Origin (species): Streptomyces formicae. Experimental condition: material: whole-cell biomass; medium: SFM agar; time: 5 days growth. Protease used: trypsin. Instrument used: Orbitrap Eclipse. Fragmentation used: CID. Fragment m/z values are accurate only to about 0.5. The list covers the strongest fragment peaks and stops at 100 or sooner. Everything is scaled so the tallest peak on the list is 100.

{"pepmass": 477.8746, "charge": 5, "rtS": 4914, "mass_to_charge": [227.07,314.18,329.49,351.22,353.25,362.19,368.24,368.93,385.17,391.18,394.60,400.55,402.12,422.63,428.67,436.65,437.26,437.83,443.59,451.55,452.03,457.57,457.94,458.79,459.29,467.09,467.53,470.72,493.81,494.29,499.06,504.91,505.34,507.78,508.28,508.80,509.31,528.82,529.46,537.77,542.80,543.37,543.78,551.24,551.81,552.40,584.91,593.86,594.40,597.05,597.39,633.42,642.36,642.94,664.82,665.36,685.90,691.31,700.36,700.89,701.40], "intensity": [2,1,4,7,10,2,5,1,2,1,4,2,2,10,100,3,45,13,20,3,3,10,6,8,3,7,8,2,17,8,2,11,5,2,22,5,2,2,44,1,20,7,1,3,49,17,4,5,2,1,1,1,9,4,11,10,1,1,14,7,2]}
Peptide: [TMTpro]-HFVDLVSPEALGDLHK[TMTpro]
P(correct): 0.99
Other contenders: nothing close
Modified residues: a TMTpro tag on the N-terminus and a TMTpro tag on K16
Theoretical neutral mass: 2384.3349 Da
Precursor error: +0.7 ppm
Explained intensity: 53%
Bond coverage: 5 of 15
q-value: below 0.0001
Protein: Transcriptional regulator, MarR family (KY5_5522c, A0A291QFG2)
Protein positions: 127-142
Observed mass: 2384.337 Da
Residues whose order the peaks leave open: H1-V6, P8-E9, G12-K16
Peak annotations: 437.26 y5 2+, 493.81 y6 2+, 529.46 y7 2+, 642.36 y9 2+, 428.67 y9 3+, 508.28 b6 2+, 551.81 b7 2+, 664.82 b9 2+, 700.36 b10 2+